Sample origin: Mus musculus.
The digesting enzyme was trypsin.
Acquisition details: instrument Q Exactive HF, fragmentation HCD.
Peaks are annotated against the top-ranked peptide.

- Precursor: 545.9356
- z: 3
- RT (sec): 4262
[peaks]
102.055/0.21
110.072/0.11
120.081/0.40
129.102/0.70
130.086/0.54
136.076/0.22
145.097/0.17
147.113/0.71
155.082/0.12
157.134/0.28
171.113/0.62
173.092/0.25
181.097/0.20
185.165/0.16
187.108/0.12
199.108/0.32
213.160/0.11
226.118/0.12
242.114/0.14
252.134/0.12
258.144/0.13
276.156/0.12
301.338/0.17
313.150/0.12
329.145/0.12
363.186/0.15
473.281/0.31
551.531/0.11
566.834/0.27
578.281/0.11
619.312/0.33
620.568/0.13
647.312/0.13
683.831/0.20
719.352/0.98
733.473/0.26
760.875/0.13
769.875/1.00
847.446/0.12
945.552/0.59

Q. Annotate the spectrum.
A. imm. E at 102.055; imm. F at 120.081; y1-H2O at 129.102; y1-NH3 at 130.086; y1 at 147.113; a2 at 171.113; y3-H2O++ at 173.092; b2-H2O at 181.097; b2 at 199.108; b3-H2O at 252.134; y2-H2O at 258.144; y2 at 276.156; y3 at 363.186; y6 at 578.281; y11++ at 619.312; y12++ at 683.831; y13++ at 719.352; y14-H2O++ at 760.875; y14++ at 769.875

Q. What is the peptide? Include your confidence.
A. PTAEFQDRISGASEK (0.99)

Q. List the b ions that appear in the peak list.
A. b2.